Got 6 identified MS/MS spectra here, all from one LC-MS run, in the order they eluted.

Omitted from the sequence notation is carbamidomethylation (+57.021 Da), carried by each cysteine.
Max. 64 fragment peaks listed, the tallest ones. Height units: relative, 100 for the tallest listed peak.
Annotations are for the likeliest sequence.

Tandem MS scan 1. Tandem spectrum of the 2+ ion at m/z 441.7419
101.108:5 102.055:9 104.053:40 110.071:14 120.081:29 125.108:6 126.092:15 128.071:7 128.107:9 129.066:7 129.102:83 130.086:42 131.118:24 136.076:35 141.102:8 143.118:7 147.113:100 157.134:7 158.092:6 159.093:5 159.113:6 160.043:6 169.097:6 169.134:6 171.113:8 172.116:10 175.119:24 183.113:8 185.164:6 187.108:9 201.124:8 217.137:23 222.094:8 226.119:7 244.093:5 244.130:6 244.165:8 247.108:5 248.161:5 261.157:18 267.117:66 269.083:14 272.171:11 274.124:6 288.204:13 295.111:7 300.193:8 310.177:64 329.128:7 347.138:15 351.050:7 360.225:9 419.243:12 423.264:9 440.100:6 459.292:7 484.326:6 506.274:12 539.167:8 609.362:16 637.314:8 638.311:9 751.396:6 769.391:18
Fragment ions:
* 101.108 = imm K
* 129.102 = y1-H2O
* 130.086 = y1-NH3
* 136.076 = imm Y
* 147.113 = y1
* 274.124 = b2
* 300.193 = internal SVL
* 310.177 = y2
* 329.128 = internal CSV-H2O
* 347.138 = internal CSV
* 423.264 = y3
* 609.362 = y5
* 769.391 = y6
Candidate: LCSVLYK, confident
Chemical formula: C40H67N9O11S | Monoisotopic mass: 881.4681 Da | Intensity explained: 42% | Cleavages seen: 5 of 6 | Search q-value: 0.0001 | From protein: Uncharacterized protein (A0A8R2AKM8) | Protein's organism: Bombyx mori | Stretches of unproven order: S3-V4

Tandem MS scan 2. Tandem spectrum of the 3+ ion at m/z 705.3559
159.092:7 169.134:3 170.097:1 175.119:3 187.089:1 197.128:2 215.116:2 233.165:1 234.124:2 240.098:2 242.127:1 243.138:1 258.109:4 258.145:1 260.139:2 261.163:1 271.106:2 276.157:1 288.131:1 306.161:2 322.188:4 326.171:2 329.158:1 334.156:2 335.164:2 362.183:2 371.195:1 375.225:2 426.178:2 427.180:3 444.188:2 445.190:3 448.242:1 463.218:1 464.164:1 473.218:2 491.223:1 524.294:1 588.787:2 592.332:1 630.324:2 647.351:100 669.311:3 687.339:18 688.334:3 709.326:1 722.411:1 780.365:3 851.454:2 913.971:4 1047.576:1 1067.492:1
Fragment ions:
* 159.092 = imm W
* 258.145 = y2-H2O
* 260.139 = a2
* 276.157 = y2
* 375.225 = y3
* 524.294 = y9²⁺
* 722.411 = y6
* 851.454 = y7
* 913.971 = y17²⁺
* 1047.576 = y9
* 1067.492 = b10
Candidate: WTPPREDGGAPVEAYIVEK, fairly confident
Chemical formula: C96H144N24O30 | Monoisotopic mass: 2113.0480 Da | Intensity explained: 11% | Cleavages seen: 6 of 18 | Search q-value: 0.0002 | Stretches of unproven order: W1-T2, P3-A10, P11-V12, A14-I16, E18-K19

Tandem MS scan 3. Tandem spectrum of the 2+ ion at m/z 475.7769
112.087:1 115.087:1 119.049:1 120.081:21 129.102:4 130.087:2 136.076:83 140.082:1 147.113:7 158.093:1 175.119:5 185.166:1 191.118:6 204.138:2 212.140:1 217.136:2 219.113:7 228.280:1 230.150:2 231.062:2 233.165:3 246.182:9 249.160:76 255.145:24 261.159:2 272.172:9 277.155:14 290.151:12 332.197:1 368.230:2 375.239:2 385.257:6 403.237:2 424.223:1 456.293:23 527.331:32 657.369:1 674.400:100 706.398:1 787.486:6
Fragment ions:
* 112.087 = imm R-NH3
* 120.081 = imm F
* 136.076 = imm Y
* 158.093 = y1-NH3
* 175.119 = y1
* 191.118 = internal FA-CO
* 219.113 = internal FA
* 233.165 = internal IF-CO
* 249.160 = a2
* 255.145 = y2-NH3
* 261.159 = internal IF
* 272.172 = y2
* 277.155 = b2
* 290.151 = internal FAA
* 332.197 = internal IFA
* 368.230 = y3-NH3
* 385.257 = y3
* 403.237 = internal IFAA
* 424.223 = b3
* 456.293 = y4
* 527.331 = y5
* 657.369 = y6-NH3
* 674.400 = y6
* 787.486 = y7
Candidate: YIFAALPR, confident
Chemical formula: C47H71N11O10 | Monoisotopic mass: 949.5385 Da | Intensity explained: 92% | Cleavages seen: 7 of 7 | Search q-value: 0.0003 | From protein: Actin-interacting protein 1 (A0A8R2AI39) | Protein's organism: Bombyx mori | Stretches of unproven order: none

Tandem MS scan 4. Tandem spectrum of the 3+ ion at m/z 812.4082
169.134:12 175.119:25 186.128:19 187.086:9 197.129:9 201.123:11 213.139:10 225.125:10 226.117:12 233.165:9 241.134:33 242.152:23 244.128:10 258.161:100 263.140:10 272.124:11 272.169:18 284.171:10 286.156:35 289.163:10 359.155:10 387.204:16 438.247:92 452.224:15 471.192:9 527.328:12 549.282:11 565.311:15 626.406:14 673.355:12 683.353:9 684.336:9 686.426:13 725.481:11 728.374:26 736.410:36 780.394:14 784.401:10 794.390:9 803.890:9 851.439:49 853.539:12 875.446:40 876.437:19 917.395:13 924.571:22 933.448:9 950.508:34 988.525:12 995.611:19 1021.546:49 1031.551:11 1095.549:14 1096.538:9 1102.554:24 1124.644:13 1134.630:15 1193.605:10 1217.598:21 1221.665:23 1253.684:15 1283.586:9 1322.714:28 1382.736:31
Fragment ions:
* 169.134 = internal PV-CO
* 197.129 = internal PV
* 201.123 = internal VT
* 226.117 = internal QP
* 242.152 = internal LQ
* 258.161 = a2
* 272.124 = internal VDG
* 284.171 = y2
* 286.156 = b2
* 359.155 = internal TAGE
* 387.204 = b3
* 438.247 = y4
* 549.282 = y5-NH3
* 736.410 = y7
* 851.439 = y8
* 917.395 = b9
* 950.508 = y9
* 1021.546 = y10
* 1134.630 = y11
* 1221.665 = y12
* 1283.586 = b13-H2O
* 1322.714 = y13
Candidate: WVTAGETDGPVTSLAVDGLQPGHK, confident
Chemical formula: C107H167N29O36 | Monoisotopic mass: 2434.2129 Da | Intensity explained: 49% | Cleavages seen: 12 of 23 | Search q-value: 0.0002 | Stretches of unproven order: W1-V2, A4-G9, P10-V11, G18-Q20, P21-G22, H23-K24

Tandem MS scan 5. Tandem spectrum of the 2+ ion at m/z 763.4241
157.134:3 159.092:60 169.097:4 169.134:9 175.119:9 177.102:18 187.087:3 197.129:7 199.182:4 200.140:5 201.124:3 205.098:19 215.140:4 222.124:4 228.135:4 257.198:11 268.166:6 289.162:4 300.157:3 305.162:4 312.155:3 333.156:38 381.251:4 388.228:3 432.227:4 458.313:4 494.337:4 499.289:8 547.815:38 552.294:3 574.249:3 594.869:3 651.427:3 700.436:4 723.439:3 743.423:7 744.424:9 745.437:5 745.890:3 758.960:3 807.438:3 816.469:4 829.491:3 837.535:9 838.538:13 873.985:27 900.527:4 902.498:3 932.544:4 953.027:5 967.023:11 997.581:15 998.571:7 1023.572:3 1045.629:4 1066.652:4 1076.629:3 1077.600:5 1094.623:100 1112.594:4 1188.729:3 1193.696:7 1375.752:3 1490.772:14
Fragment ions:
* 169.097 = internal PA
* 169.134 = internal VP-CO
* 175.119 = y1
* 177.102 = a2
* 187.087 = b2-H2O
* 197.129 = internal VP
* 200.140 = internal QV-CO
* 205.098 = b2
* 228.135 = internal QV
* 300.157 = internal EAV
* 305.162 = a3
* 333.156 = b3
* 432.227 = b4
* 458.313 = y4
* 499.289 = y9²⁺
* 547.815 = y10²⁺
* 700.436 = y6
* 900.527 = y8
* 997.581 = y9
* 1077.600 = y10-NH3
* 1094.623 = y10
* 1193.696 = y11
Candidate: GFQVPPAELEAVLR, confident
Chemical formula: C70H112N18O20 | Monoisotopic mass: 1524.8300 Da | Intensity explained: 52% | Cleavages seen: 8 of 13 | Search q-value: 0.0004 | From protein: Luciferin 4-monooxygenase (101747041, A0A8R1WI92) | Protein's organism: Bombyx mori | Stretches of unproven order: G1-F2, A7-E8, L9-E10, A11-L13

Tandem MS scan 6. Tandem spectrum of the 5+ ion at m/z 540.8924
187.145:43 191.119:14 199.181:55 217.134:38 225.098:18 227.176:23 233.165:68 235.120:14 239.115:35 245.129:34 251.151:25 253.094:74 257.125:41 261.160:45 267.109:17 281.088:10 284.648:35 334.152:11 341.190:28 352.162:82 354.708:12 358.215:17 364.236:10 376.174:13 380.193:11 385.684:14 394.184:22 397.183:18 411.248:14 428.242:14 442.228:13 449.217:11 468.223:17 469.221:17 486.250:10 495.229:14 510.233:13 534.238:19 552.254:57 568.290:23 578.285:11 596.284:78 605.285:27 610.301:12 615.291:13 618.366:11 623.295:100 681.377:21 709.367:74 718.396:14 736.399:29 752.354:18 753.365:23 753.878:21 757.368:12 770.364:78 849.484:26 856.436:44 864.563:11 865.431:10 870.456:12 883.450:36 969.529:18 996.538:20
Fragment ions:
* 199.181 = internal LI-CO
* 217.134 = internal PF-CO
* 225.098 = internal DH-CO
* 227.176 = internal LI
* 233.165 = internal FL-CO
* 235.120 = internal HP
* 239.115 = y2-H2O
* 245.129 = internal PF
* 251.151 = internal LH
* 253.094 = internal DH
* 257.125 = y2
* 261.160 = internal FL
* 267.109 = internal HE
* 334.152 = b3-H2O
* 352.162 = b3
* 358.215 = internal PFL
* 364.236 = internal ILH
* 376.174 = y3-H2O
* 380.193 = internal LHE
* 385.684 = y7²⁺
* 394.184 = y3
* 397.183 = internal GTHT
* 442.228 = y8²⁺
* 449.217 = b4
* 495.229 = y4
* 510.233 = internal HEDK
* 534.238 = y5-H2O
* 552.254 = y5
* 568.290 = a5
* 596.284 = b5
* 605.285 = y6-H2O
* 618.366 = internal PFLFL
* 623.295 = y6
* 681.377 = a6
* 709.367 = b6
* 752.354 = y7-H2O
* 753.365 = y13²⁺
* 770.364 = y7
* 856.436 = b7
* 865.431 = y8-H2O
* 883.450 = y8
* 969.529 = b8
* 996.538 = y9
Candidate: VDHPFLFLILHEDKILFAGTHTH, confident
Chemical formula: C129H190N32O32 | Monoisotopic mass: 2699.4224 Da | Intensity explained: 79% | Cleavages seen: 15 of 22 | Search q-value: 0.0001 | From protein: Chymotrypsin inhibitor CI-8A (Q967V9) | Protein's organism: Bombyx mori | Stretches of unproven order: V1-H3, H11-K14, T22-H23

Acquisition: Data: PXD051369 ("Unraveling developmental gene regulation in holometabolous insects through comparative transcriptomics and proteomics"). The biological source of the sample is Bombyx mori. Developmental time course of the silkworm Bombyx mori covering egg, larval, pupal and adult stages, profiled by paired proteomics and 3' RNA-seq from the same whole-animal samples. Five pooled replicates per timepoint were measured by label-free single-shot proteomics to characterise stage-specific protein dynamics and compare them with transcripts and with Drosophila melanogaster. The sample: material: whole animal; time: egg, freshly laid (white); stage: egg. The proteins had been digested by trypsin. Setup: Orbitrap Exploris 480, HCD.